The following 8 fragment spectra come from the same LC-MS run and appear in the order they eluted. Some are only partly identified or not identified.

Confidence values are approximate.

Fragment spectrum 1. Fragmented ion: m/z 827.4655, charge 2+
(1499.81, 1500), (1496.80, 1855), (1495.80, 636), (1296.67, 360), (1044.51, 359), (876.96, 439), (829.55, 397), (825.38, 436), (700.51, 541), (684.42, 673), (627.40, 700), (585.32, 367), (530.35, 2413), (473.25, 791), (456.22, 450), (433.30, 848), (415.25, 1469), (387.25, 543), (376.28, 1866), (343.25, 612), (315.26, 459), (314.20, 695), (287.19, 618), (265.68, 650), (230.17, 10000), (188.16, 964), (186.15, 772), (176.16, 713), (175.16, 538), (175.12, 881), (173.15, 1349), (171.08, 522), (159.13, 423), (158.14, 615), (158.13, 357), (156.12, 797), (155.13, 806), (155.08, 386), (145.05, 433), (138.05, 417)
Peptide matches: {"[TMT6plex]-LK[TMT6plex]EC[Carbamidomethyl]C[Carbamidomethyl]EK[TMT6plex]": "50%", "[TMT6plex]-IK[TMT6plex]EC[Carbamidomethyl]C[Carbamidomethyl]EK[TMT6plex]": "40%"}
These differ only by I and L, which have the same mass.
Interpreted peaks, taking the likeliest candidate: 230.17 intact tag, 315.26 a1, 343.25 b1, 376.28 y1, 700.51 b2, 825.38 y4, 829.55 b3

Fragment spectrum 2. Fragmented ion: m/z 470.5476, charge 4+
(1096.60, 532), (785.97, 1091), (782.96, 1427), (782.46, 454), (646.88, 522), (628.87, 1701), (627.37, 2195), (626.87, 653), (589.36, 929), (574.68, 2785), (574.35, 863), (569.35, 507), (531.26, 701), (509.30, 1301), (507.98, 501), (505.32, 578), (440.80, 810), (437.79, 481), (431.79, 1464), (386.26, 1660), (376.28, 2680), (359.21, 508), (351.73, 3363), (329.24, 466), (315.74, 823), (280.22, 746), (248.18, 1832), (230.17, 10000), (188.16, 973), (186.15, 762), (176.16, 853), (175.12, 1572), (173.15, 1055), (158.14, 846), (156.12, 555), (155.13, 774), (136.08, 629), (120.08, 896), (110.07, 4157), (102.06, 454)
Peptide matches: {"[TMT6plex]-K[TMT6plex]DSLDK[TMT6plex]EK[TMT6plex]": "99%"}
Molecular formula: C72[13C]16H151N15[15N]4O24 | Order not fixed by the main ion series: S3-D5
Interpreted peaks: 102.06 imm. E, 230.17 intact tag, 351.73 b2++, 376.28 y1, 431.79 y3++, 505.32 y2, 509.30 b5++, 589.36 y6++, 646.88 y7++

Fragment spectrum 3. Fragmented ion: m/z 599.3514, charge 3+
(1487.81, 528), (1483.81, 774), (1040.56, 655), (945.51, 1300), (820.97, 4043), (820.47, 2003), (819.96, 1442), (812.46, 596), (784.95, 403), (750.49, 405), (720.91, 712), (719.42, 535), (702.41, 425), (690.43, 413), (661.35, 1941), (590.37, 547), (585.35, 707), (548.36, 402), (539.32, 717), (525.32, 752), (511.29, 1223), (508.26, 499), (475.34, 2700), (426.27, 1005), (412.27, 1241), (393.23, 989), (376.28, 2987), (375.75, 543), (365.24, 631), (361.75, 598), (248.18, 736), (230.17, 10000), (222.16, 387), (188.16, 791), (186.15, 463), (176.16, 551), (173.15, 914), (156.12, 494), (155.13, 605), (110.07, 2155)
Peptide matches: {"[TMT6plex]-YK[TMT6plex]TPEEDVK[TMT6plex]": "99%"}
Molecular formula: C73[13C]12H137N14[15N]3O24 | Order not fixed by the main ion series: P4-E5
Interpreted peaks: 230.17 intact tag, 365.24 a1, 375.75 b2++, 376.28 y1, 393.23 b1, 426.27 b3++, 475.34 y2, 539.32 b5++, 590.37 y3, 661.35 b7++, 702.41 y8++, 719.42 y4, 750.49 b2, 945.51 y6

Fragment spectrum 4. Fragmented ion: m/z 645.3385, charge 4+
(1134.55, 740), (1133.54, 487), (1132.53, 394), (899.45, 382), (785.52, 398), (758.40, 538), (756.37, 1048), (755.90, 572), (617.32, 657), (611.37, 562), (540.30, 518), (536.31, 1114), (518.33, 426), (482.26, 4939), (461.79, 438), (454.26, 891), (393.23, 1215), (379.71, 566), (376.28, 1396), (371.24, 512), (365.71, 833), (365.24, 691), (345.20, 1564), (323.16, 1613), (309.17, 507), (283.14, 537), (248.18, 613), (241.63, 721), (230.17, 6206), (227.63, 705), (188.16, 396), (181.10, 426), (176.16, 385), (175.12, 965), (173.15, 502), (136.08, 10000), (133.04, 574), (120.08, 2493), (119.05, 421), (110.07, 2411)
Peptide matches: {"[TMT6plex]-DHYIFYC[Carbamidomethyl]EGELHGK[TMT6plex]PVR": "99%"}
Molecular formula: C112[13C]8H178N28[15N]2O31S | Order not fixed by the main ion series: F5-Y6, C7-E8, G9-E10, G13-K14, P15-V16
Interpreted peaks: 110.07 imm. H, 120.08 imm. F, 133.04 imm. C(cam), 136.08 imm. Y, 175.12 y1, 230.17 intact tag, 241.63 b2++, 323.16 b3++, 345.20 b1, 371.24 y3, 379.71 b4++, 454.26 a2, 461.79 y6++, 482.26 b2, 518.33 y7++, 611.37 y9++, 617.32 a3, 755.90 y11++, 758.40 b4, 785.52 y5

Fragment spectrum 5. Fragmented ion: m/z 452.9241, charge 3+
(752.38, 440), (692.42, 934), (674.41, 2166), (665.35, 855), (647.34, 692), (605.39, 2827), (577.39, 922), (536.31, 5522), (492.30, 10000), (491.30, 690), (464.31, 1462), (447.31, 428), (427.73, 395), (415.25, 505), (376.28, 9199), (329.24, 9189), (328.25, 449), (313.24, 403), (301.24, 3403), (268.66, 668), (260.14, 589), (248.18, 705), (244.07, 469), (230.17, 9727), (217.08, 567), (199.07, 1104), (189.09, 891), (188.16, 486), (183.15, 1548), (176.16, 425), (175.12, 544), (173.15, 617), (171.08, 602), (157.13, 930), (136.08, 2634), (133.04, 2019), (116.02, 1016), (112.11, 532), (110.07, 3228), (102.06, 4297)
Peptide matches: {"[TMT6plex]-VYLSEC[Carbamidomethyl]K[TMT6plex]": "99%"}
Molecular formula: C55[13C]8H103N11[15N]2O17S | Order not fixed by the main ion series: none
Interpreted peaks: 102.06 imm. E, 133.04 imm. C(cam), 136.08 imm. Y, 189.09 internal SE-CO, 199.07 internal SE-H2O, 217.08 internal SE, 230.17 intact tag, 260.14 y2-NH3++, 268.66 y2++, 301.24 a1, 329.24 b1, 376.28 y1, 464.31 a2, 492.30 b2, 536.31 y2, 577.39 a3, 605.39 b3, 647.34 y3-H2O, 665.35 y3, 674.41 b4-H2O, 692.42 b4, 752.38 y4

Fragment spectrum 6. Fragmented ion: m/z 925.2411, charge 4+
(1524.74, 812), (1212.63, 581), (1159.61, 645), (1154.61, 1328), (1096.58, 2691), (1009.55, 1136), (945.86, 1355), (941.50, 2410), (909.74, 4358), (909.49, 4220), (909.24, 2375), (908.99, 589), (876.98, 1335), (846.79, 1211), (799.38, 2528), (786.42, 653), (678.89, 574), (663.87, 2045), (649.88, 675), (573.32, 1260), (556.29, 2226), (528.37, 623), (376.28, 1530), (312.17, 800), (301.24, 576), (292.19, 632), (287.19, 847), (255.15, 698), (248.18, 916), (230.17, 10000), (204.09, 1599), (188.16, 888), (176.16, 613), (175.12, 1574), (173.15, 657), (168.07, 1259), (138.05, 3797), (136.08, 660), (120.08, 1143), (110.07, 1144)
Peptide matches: {"[TMT6plex]-GM[Oxidation]ADQDGLK[TMT6plex]PTIDK[TMT6plex]PSEDSPPLEMLGPR": "90%"}
Molecular formula: C151[13C]12H268N37[15N]3O52S2 | Order not fixed by the main ion series: M2-D6, G7-K9, P10-D13, P15-D18, P20-E23, M24-P27
Interpreted peaks: 175.12 y1, 230.17 intact tag, 255.15 y2-NH3, 287.19 b1, 312.17 y3-NH3, 528.37 internal GLK[TMT6plex], 556.29 y5-NH3, 573.32 y5, 799.38 b6-CH4SO, 908.99 b13++, 909.24 precursor-CH4SO++++, 909.49 precursor-CH4SO++++ M+1, 909.74 precursor-CH4SO++++ M+2, 941.50 y15++, 945.86 y22+++, 1009.55 y9, 1096.58 y10, 1154.61 y19++, 1524.74 y14

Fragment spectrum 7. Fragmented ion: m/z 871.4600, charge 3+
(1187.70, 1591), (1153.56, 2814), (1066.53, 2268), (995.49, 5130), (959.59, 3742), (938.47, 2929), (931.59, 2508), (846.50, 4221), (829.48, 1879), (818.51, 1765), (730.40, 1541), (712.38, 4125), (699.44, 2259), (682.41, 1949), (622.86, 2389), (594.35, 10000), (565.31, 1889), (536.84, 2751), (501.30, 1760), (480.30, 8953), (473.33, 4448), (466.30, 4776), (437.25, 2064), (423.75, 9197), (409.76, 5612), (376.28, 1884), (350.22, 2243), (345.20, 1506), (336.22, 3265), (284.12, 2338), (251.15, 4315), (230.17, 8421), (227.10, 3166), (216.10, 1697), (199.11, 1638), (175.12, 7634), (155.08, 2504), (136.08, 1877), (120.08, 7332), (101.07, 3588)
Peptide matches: {"[TMT6plex]-RDVVFLIDGSQSAGPEFQYVR": "99%"}
Molecular formula: C115[13C]4H183N30[15N]O35 | Order not fixed by the main ion series: R1-D2, S10-Q11, P15-E16, Y19-V20
Interpreted peaks: 101.07 imm. Q, 120.08 imm. F, 136.08 imm. Y, 155.08 internal GP, 175.12 y1, 199.11 internal PE-CO, 216.10 internal SQ, 227.10 internal PE, 230.17 intact tag, 251.15 b2++, 284.12 internal GPE, 350.22 b4++, 423.75 b5++, 437.25 y3, 480.30 b6++, 501.30 b2, 536.84 b7++, 565.31 y4, 594.35 b8++, 622.86 b9++, 682.41 b4-NH3, 699.44 b4, 712.38 y5, 730.40 b11++, 818.51 a5, 829.48 b5-NH3, 846.50 b5, 931.59 a6, 938.47 y7, 959.59 b6, 995.49 y8, 1066.53 y9, 1153.56 y10, 1187.70 b8

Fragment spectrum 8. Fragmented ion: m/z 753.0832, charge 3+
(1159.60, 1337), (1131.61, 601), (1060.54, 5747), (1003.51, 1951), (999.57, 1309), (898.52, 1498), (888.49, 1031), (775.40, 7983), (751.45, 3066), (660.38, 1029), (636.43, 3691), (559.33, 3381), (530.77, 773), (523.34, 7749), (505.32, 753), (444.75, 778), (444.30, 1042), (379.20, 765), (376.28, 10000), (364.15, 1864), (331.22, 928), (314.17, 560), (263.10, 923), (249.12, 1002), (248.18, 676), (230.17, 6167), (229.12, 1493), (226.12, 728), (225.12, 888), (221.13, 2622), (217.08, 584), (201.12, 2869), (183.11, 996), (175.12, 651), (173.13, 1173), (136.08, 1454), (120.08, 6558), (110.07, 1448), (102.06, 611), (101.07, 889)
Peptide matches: {"[TMT6plex]-TLDTDLDGVVTFDLFK[TMT6plex]": "99%"}
Molecular formula: C98[13C]8H167N19[15N]2O32 | Order not fixed by the main ion series: none
Interpreted peaks: 120.08 imm. F, 173.13 internal VT-CO, 183.11 internal VT-H2O, 201.12 internal VT, 217.08 internal DT, 221.13 internal TF-CO, 229.12 internal LD, 230.17 intact tag, 249.12 internal TF, 263.10 internal FD, 331.22 b1, 364.15 internal TFD, 376.28 y1, 444.30 b2, 523.34 y2, 559.33 b3, 636.43 y3, 660.38 b4, 751.45 y4, 775.40 b5, 888.49 b6, 898.52 y5, 999.57 y6, 1003.51 b7, 1060.54 b8, 1131.61 a9, 1159.60 b9

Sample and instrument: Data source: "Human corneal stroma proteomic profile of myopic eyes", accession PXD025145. Source species: Homo sapiens. The sample: run type: fraction series; material: corneal stroma tissue (surgical lenticule); clinical group: myopia; tmt channels: low myopia (3 pools) and high myopia (3 pools); fraction: fraction 8. Enzyme used for proteolysis: trypsin. Acquired on Q Exactive with HCD.